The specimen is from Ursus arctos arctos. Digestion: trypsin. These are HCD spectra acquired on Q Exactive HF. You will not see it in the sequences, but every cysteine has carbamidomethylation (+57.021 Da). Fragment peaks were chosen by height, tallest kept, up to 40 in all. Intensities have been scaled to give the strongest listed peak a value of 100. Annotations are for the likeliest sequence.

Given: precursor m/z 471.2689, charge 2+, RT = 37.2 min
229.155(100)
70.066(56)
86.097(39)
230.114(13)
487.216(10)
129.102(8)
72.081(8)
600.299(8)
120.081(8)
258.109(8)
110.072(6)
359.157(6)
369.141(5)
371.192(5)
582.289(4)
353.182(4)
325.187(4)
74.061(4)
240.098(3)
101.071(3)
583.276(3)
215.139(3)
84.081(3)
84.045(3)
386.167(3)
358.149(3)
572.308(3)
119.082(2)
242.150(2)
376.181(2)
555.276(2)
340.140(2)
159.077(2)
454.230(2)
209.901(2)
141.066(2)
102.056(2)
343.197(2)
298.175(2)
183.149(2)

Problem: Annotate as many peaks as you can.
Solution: y2 (229.155), b2 (230.114), b3 (359.157), b4 (487.216), b5 (600.299), b5-H2O (582.289), b5-NH3 (583.276), a1 (74.061), a5 (572.308), internal-QE-H2O (240.098), internal-QL (242.150), internal-QE (258.109), internal-EQL-H2O (353.182), internal-EQL (371.192), internal-QEQ (386.167), imm. P (70.066), imm. E-H2O (84.045), imm. L/I (86.097), imm. Q (101.071), imm. E (102.056)

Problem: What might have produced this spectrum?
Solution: TQEQLIPL - 0.95

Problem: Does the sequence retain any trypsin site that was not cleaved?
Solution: None.

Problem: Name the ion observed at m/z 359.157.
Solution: m/z 359.157: b3, the first 3 residues (TQE), charge 1+.